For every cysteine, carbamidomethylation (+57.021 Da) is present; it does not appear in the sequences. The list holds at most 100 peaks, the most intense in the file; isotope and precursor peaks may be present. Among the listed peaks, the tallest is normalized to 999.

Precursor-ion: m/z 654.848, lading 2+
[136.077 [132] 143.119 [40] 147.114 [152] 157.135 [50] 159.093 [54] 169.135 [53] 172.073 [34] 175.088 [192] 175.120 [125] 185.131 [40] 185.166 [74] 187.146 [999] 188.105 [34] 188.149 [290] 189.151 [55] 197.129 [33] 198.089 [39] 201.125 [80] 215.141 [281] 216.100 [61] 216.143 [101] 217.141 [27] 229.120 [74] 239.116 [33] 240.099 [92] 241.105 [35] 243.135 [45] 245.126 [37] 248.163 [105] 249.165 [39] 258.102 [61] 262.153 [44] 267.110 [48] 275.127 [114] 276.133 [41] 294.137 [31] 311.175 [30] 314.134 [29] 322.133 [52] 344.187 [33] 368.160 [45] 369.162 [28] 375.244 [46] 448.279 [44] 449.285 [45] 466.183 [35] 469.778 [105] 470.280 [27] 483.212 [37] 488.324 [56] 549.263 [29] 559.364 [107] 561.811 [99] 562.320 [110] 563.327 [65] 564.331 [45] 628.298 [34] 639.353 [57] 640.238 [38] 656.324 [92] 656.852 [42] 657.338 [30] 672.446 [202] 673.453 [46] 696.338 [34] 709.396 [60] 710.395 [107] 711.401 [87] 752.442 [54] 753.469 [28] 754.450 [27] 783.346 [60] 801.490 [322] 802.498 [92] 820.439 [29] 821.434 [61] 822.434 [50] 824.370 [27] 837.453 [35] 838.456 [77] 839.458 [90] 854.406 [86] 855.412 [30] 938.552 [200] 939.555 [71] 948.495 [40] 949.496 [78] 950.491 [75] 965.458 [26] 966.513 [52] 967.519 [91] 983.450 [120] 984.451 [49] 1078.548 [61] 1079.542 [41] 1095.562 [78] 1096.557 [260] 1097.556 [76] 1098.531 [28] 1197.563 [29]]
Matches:
* TLEQQFNSLTK | secure
Bonds covered: 8 of 10 | Neutral mass: 1307.681 Da | Order taken from the database: T1-L2, S8-L9
Peak labels: 187.146 [a2], 188.149 [a2 13C], 215.141 [b2], 147.114 [y1], 562.320 [y5], 248.163 [y2], 216.143 [b2 13C], 563.327 [y5 13C], 709.396 [y6], 189.151 [a2 13C2], 564.331 [y5 13C2], 448.279 [y4], 948.495 [y8-NH3], 249.165 [y2 13C], 837.453 [y7], 344.187 [b3], 197.129 [b2-H2O], 820.439 [y7-NH3]

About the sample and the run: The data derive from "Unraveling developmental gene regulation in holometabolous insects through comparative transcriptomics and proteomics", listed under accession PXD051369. The biological source of the sample is Bombyx mori. The sample: material: whole animal; time: egg, freshly laid (white); stage: egg. Proteolysis was carried out with trypsin. For these measurements the instrument was Orbitrap Exploris 480 and fragmentation was done by HCD.